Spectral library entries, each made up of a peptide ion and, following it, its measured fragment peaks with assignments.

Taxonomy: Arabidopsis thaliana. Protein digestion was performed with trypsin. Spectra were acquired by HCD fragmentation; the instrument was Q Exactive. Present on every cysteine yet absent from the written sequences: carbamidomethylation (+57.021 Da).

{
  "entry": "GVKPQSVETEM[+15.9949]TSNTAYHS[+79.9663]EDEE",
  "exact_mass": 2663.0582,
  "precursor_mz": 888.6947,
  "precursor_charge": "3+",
  "mz_array": [226.118,226.245,241.082,259.092,277.102,306.047,312.049,330.059,510.302,592.783,601.791,643.308,652.319,686.824,696.404,727.252,752.847,791.358,803.375,824.015,825.230,825.448,834.006,839.383,839.907,840.422,844.366,850.058,850.368,850.690,855.414,855.745,856.669,869.808,870.004,870.212,876.690,879.361,879.614,879.854,882.689,926.494,961.349,988.289,1055.535,1059.324,1062.404,1087.986,1136.983,1145.499,1160.377,1176.438,1190.949,1194.492,1202.574,1210.028,1249.548,1251.008,1259.008,1259.512,1263.469,1274.423,1361.457,1462.497],
  "intensity_array": [36,168,38,144,31,27,41,51,41,31,40,34,32,36,74,30,33,37,49,43,64,85,56,58,89,557,29,43,65,29,150,999,52,51,35,27,32,56,94,70,58,39,32,74,86,60,28,50,28,27,55,31,35,82,34,33,30,28,59,106,38,66,47,41],
  "annotation": ["","","","y2-H2O","y2","","","","b5","b11-H2O(2+)","b11(2+)","b12-H2O(2+)","b12(2+)","b13-H2O(2+)","b7","y6-H3PO4","b14(2+)","","b15(2+)","","y6","b8","","","","","","","","","","","","","","","","","","","prec-H2O(3+)","b9","y8-H3PO4","y7","b10","y8","y9-H3PO4","b20-H3PO4(2+)","b20(2+)","b21-H3PO4(2+)","y9","y10-H3PO4","","b21(2+)","b11","b22-H3PO4(2+)","","","b22(2+)","b22(2+) M+1","y11-H3PO4","y10","y11","y12"]
}
Probability correct: 0.99